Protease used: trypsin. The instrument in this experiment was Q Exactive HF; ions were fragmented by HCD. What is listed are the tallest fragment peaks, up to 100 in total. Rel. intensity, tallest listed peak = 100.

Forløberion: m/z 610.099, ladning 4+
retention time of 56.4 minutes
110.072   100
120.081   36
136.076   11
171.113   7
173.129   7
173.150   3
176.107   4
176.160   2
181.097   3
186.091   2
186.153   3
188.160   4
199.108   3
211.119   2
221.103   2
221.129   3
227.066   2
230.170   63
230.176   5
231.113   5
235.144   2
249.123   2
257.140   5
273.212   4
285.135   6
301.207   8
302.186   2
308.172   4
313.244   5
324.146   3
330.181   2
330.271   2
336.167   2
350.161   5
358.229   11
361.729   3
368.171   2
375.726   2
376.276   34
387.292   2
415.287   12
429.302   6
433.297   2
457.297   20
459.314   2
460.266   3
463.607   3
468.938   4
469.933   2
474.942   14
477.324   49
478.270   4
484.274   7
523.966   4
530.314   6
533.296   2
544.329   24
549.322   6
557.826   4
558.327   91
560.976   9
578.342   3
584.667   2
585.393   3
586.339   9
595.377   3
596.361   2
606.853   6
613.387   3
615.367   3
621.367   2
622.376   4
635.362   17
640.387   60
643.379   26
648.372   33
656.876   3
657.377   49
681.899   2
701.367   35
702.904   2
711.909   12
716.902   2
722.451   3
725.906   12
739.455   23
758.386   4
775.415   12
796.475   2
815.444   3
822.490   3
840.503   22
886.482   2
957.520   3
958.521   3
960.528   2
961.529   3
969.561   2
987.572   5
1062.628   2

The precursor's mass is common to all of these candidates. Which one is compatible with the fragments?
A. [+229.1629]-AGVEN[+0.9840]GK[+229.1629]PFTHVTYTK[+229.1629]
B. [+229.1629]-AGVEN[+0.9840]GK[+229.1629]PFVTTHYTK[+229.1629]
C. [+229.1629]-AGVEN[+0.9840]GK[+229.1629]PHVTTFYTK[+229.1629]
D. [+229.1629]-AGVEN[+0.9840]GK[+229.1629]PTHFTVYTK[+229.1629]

Candidate D.

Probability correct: 99%
Assigned peaks: Imm-H (110.072) | Imm-F (120.081) | Imm-Y (136.076) | int PT-CO (171.113) | int PT-H2O (181.097) | int PT (199.108) | int FT-CO (221.129) | tag ion (230.170) | int FT-H2O (231.113) | int FT (249.123) | int HF-CO (257.140) | a(1) (273.212) | int HF (285.135) | b(1) (301.207) | int PTH (336.167) | b(2) (358.229) | y(1) (376.276) | int GK[+229.1629]-CO (387.292) | int GK[+229.1629] (415.287) | a(3) (429.302) | b(3) (457.297) | y(2)-H2O (459.314) | y(2) (477.324) | b(10)³⁺ (484.274) | int N[+0.9840]GK[+229.1629] (530.314) | b(11)³⁺ (533.296) | b(7)-H2O²⁺ (549.322) | b(7)²⁺ (558.327) | b(4) (586.339) | b(8)²⁺ (606.853) | int GK[+229.1629]PT (613.387) | y(3)-H2O (622.376) | y(3) (640.387) | b(9)-H2O²⁺ (648.372) | b(9)²⁺ (657.377) | b(5) (701.367) | b(10)-H2O²⁺ (716.902) | b(10)²⁺ (725.906) | y(4) (739.455) | b(6) (758.386) | y(5)-H2O (822.490) | y(5) (840.503) | y(6)-H2O (969.561) | y(6) (987.572)